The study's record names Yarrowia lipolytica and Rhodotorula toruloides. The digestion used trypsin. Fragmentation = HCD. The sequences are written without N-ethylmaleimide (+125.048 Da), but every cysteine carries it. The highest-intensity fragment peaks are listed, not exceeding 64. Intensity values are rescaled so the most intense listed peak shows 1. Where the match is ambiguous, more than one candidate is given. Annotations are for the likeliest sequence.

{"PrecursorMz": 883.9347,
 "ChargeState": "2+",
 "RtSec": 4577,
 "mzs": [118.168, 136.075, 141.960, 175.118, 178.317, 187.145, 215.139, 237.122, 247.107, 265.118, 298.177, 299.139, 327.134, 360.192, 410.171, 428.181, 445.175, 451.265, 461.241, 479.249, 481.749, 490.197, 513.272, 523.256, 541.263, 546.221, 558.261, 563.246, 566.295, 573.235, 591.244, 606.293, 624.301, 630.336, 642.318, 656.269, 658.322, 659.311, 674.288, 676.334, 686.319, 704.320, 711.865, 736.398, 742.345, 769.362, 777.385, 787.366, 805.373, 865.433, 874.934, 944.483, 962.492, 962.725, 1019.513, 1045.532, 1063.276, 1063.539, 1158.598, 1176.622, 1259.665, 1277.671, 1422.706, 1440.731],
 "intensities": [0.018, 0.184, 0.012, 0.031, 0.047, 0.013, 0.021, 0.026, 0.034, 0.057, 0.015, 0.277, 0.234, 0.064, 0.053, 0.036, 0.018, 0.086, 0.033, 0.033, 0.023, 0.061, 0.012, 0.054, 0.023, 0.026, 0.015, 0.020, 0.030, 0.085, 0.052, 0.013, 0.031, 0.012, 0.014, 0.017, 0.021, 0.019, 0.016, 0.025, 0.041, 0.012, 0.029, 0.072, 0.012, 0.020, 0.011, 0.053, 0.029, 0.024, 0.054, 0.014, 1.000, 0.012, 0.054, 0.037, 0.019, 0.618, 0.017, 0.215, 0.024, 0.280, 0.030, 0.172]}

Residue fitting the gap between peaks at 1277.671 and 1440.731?
That is a gap of 163.060, so it matches tyrosine (Y) (residue mass 163.063).

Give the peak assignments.
y1+	175.118
y3+	451.265
y4+	566.295
y6+	736.398
y7+	865.433
y8+	962.492
y8++	481.749
y9+	1063.539
y10+	1176.622
y11+	1277.671
y12+	1440.731
b2+	327.134
b3+	490.197
b4+	591.244
b5+	704.320
b6+	805.373
y8-H2O+	944.483
y9-H2O+	1045.532
y11-H2O+	1259.665
y11-H2O++	630.336
y12-H2O++	711.865
b4-H2O+	573.235
b5-H2O+	686.319
b6-H2O+	787.366
a2+	299.139
a4+	563.246
a5+	676.334
a6+	777.385
precursor-H2O++	874.934
int TL-CO	187.145
int TL	215.139
int YT-CO	237.122
int YT-H2O	247.107
int YT	265.118
int YYT-H2O	410.171
int YYT	428.181
int YTLT	479.249
int YYTL	541.263
Y immonium	136.075

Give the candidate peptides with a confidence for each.
1. YYYTLTPEGIDYLR - confident

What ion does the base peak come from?
m/z 962.492: y8+, the last 8 residues (PEGIDYLR), charge 1+.